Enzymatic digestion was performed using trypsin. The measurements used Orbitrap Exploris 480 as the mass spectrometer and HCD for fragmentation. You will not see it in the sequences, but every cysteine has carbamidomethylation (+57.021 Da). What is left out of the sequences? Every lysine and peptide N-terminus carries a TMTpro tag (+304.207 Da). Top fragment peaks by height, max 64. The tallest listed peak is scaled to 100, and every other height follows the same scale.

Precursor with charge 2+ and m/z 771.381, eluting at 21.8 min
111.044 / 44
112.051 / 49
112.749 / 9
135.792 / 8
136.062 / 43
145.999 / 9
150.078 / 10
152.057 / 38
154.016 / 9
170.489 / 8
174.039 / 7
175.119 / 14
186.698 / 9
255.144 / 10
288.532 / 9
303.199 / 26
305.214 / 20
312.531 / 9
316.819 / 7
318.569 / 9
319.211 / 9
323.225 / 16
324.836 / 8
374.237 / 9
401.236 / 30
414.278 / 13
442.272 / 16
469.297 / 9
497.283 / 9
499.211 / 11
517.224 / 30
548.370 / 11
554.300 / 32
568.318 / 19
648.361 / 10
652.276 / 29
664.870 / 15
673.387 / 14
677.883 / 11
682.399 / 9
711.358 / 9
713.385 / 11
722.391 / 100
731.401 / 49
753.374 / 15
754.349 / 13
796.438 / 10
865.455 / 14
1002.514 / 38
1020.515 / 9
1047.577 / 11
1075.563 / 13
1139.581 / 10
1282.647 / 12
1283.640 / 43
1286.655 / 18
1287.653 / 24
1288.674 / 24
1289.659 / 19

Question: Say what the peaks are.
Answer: 722.391 (prec-H3PO4++); 1002.514 (y10-H3PO4); 305.214 (whole tag); 568.318 (y6); 442.272 (b1); 865.455 (y9-H3PO4); 175.119 (y1); 1075.563 (b8-H3PO4); 414.278 (a1); 648.361 (b3-H3PO4); 255.144 (y2-NH3); 796.438 (y8); 497.283 (y5)

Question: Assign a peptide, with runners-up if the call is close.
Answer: HHS(ph)VEAAGPPR
ID confidence: 0.99
Could also be: n/a